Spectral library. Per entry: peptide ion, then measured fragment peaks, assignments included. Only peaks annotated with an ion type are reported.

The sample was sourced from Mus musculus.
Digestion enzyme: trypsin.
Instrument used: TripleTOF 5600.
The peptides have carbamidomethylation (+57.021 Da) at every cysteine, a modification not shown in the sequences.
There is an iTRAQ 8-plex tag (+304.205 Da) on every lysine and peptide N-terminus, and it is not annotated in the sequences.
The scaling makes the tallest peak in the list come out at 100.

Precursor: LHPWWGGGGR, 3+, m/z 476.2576
peak 110.071 I=98 "H immonium"
peak 158.091 I=22 "y1-NH3"
peak 159.089 I=37 "W immonium"
peak 175.118 I=14 "y1"
peak 256.145 I=38 "internal PW-CO"
peak 272.139 I=11 "y3-NH3"
peak 278.181 I=8 "b2^2+"
peak 284.138 I=23 "internal PW"
peak 346.185 I=9 "y4"
peak 386.178 I=14 "y5-NH3"
peak 390.303 I=14 "a1"
peak 403.205 I=59 "y5"
peak 418.293 I=86 "b1"
peak 527.359 I=32 "a2"
peak 555.359 I=27 "b2"
peak 572.255 I=14 "y6-NH3"
peak 589.287 I=100 "y6"
peak 775.374 I=50 "y7"
peak 872.415 I=19 "y8"
Confidence: 99%

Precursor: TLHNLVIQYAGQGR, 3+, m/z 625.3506
peak 110.071 I=100 "H immonium"
peak 136.074 I=29 "Y immonium"
peak 175.119 I=33 "y1"
peak 406.257 I=26 "b1"
peak 501.325 I=26 "b2-H2O"
peak 519.341 I=53 "b2"
peak 651.326 I=42 "y6"
peak 656.394 I=61 "b3"
peak 762.359 I=23 "y7-NH3"
peak 770.442 I=88 "b4"
peak 779.380 I=57 "y7"
peak 883.523 I=79 "b5"
peak 892.465 I=90 "y8"
peak 991.542 I=36 "y9"
peak 1104.623 I=19 "y10"
peak 1218.670 I=18 "y11"
Confidence: 99%

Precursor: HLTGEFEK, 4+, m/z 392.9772
peak 102.055 I=16 "E immonium"
peak 110.071 I=51 "H immonium"
peak 221.637 I=31 "b1^2+"
peak 272.160 I=7 "internal LTG"
peak 305.212 I=21 "intact tag"
peak 328.704 I=7 "b3^2+"
peak 414.275 I=7 "a1"
peak 442.271 I=100 "b1"
peak 451.315 I=34 "y1"
peak 527.357 I=8 "a2"
peak 555.353 I=13 "b2"
peak 562.347 I=7 "y2-H2O"
peak 580.359 I=5 "y2"
peak 638.391 I=8 "b3-H2O"
peak 695.410 I=9 "b4-H2O"
peak 713.423 I=16 "b4"
peak 814.468 I=5 "a5"
peak 842.467 I=11 "b5"
Confidence: 99%

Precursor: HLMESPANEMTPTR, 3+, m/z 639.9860
peak 104.054 I=3 "M immonium"
peak 110.071 I=20 "H immonium"
peak 141.102 I=8 "internal PA-CO"
peak 157.098 I=4 "internal SP-CO"
peak 169.098 I=6 "internal PA"
peak 175.120 I=10 "y1"
peak 185.093 I=4 "internal SP"
peak 199.107 I=4 "internal TP"
peak 233.096 I=4 "internal MT"
peak 244.092 I=6 "internal NE"
peak 259.139 I=5 "y2-NH3"
peak 283.141 I=8 "internal PAN"
peak 343.701 I=5 "b3^2+"
peak 356.196 I=15 "y3-NH3"
peak 373.218 I=16 "y3"
peak 408.223 I=5 "b4^2+"
peak 412.183 I=6 "internal PANE"
peak 414.274 I=26 "a1"
peak 442.269 I=100 "b1"
peak 457.243 I=4 "y4-NH3"
peak 474.267 I=12 "y4"
peak 527.357 I=7 "a2"
peak 555.354 I=16 "b2"
peak 605.307 I=24 "y5"
peak 686.393 I=9 "b3"
peak 716.332 I=4 "y6-H2O"
peak 734.348 I=16 "y6"
peak 831.365 I=5 "y7-NH3"
peak 848.393 I=29 "y7"
peak 884.455 I=17 "b5-H2O"
peak 902.412 I=3 "y8-NH3"
peak 902.472 I=11 "b5"
peak 919.429 I=24 "y8"
peak 999.451 I=5 "y9-NH3"
peak 1016.482 I=33 "y9"
peak 1103.526 I=9 "y10"
peak 1214.538 I=3 "y11-H2O"
peak 1232.557 I=10 "y11"
peak 1363.594 I=3 "y12"
Confidence: 99%

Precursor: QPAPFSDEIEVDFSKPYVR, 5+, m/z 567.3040
peak 136.075 I=5 "Y immonium"
peak 175.119 I=15 "y1"
peak 257.164 I=7 "y2-NH3"
peak 305.210 I=17 "intact tag"
peak 332.162 I=4 "internal PFS"
peak 405.271 I=6 "a1"
peak 433.268 I=100 "b1"
peak 447.185 I=15 "internal PFSD"
peak 517.281 I=9 "y4-NH3"
peak 534.304 I=26 "y4"
peak 576.227 I=9 "internal PFSDE"
peak 601.358 I=21 "b3"
peak 932.510 I=5 "b6"
peak 1053.626 I=9 "y6"
peak 1200.706 I=6 "y7"
peak 1315.733 I=6 "y8"
peak 1414.781 I=5 "y9"
Confidence: 99%